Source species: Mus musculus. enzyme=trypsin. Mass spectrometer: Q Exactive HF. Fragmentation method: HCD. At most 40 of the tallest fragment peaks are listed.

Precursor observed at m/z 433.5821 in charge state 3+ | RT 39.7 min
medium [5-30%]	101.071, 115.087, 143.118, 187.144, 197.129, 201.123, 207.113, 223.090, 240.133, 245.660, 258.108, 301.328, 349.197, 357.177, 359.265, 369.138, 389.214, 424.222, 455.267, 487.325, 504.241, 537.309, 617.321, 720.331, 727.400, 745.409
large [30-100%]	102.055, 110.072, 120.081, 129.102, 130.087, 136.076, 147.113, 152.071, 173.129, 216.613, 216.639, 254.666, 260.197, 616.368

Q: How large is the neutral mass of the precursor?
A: It comes to 1297.724 Da, via (m/z − 1.00728) × 3.

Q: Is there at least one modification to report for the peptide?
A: No, none to report.

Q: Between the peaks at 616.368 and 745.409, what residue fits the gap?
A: Observed 129.041, residue mass 129.043, matched to glutamate (E).

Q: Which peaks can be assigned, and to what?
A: 147.113 y1, 260.197 y2, 359.265 y3, 487.325 y4, 616.368 y5, 745.409 y6, 129.102 y1-H2O, 130.087 y1-NH3, 727.400 y6-H2O, 240.133 b2-NH3, 120.081 b2-H2O++, 424.222 b4-NH3, 537.309 b5-NH3, 101.071 a1, 357.177 int. EQV, 102.055 imm. E

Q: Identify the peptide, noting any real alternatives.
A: QKPSLEEQVIK
Estimated probability: 0.99